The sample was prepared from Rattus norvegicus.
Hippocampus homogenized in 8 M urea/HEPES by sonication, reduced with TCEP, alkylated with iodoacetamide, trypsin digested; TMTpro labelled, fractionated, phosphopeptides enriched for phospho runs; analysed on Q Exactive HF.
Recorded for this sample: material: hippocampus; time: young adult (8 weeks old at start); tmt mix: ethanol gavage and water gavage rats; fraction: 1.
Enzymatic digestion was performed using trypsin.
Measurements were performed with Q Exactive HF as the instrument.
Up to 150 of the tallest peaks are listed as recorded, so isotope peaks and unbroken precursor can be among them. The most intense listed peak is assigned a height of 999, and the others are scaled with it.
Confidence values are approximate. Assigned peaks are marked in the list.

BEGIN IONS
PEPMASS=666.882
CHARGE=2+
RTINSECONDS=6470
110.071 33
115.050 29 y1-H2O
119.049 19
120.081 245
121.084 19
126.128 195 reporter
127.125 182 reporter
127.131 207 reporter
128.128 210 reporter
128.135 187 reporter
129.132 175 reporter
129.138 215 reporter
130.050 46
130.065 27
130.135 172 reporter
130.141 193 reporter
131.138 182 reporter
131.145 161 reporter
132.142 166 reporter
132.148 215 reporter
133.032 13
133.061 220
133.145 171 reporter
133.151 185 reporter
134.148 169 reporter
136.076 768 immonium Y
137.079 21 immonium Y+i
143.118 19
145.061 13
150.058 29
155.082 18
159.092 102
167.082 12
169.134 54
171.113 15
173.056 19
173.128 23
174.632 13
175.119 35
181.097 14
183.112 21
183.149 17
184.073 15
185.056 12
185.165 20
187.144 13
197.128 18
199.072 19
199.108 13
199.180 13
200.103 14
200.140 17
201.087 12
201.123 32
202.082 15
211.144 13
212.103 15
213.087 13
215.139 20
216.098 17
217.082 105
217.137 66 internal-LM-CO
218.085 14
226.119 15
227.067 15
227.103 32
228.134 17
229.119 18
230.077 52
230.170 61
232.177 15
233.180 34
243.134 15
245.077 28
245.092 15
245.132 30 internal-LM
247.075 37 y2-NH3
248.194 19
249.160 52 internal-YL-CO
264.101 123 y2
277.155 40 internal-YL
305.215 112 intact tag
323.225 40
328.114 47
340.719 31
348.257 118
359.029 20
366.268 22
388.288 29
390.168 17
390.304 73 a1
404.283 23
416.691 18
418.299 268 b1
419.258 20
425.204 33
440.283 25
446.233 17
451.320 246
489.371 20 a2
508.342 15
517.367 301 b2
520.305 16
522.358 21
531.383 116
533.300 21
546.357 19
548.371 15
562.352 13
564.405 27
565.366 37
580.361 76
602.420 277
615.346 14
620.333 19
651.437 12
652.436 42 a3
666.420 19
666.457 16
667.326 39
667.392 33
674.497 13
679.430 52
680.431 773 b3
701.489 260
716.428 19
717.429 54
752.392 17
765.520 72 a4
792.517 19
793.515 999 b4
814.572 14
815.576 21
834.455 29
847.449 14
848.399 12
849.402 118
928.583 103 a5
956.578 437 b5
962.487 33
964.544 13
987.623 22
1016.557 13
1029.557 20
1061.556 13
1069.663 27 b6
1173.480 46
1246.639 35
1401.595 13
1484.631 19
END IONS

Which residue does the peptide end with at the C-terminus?
Residue: asparagine (N).

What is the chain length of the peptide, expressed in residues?
Peptide length = 8 residues.

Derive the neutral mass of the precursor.
Subtract 1.00728 from the m/z and multiply the result by 2: 1331.749 Da.

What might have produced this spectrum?
[TMTpro]-LVYLYLMN
Certainty: good, 95%
Other contenders: none close